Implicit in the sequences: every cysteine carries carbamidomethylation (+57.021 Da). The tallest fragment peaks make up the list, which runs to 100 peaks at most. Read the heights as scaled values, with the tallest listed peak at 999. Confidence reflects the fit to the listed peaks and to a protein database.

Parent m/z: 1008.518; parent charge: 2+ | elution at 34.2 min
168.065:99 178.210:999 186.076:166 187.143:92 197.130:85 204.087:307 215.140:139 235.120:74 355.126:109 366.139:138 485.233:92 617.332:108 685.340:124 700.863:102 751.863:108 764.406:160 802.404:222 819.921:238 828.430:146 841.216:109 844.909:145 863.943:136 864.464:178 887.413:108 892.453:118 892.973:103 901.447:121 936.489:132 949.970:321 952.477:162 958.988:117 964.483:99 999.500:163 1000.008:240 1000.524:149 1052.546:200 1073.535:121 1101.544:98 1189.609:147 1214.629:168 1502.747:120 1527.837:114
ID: LTIGEGQQHHLGGAKQAGDV
Assignment confidence: firm, 99%
PTMs: none; Elemental formula: C85H138N28O29; Share of listed intensity explained: 51%; Cleavages seen: 13 of 19; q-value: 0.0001; From protein: Fibrinogen gamma chain (FGG, F6UZ20); Taxon: Macaca mulatta; Observed mass: 2015.021 Da; Order not fixed by the main ion series: L1-T2, G4-E5, G6-Q8, G12-A14
Ions assigned:
187.143: a2
197.130: b2-H2O
215.140: b2
617.332: y6
751.863: y15^2
764.406: b15^2
802.404: y9
819.921: b16-NH3^2
828.430: b16^2
844.909: y17^2
863.943: b17^2
892.453: b18^2
901.447: y18^2
936.489: a9
949.970: b19^2
964.483: b9
999.500: prec-H2O^2
1000.008: prec-NH3^2
1052.546: y11
1101.544: b10
1189.609: y12
1214.629: b11
1502.747: y15

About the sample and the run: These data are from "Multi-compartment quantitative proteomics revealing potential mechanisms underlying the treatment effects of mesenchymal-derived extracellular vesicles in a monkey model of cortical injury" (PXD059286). The specimen is from Macaca mulatta. The sample: material: depleted plasma; health: cortical injury of primary motor cortex; time: 14 days after injury (before second infusion). The proteins underwent trypsin digestion. The mass spectrometer used was Orbitrap Fusion Lumos, with HCD as the fragmentation method.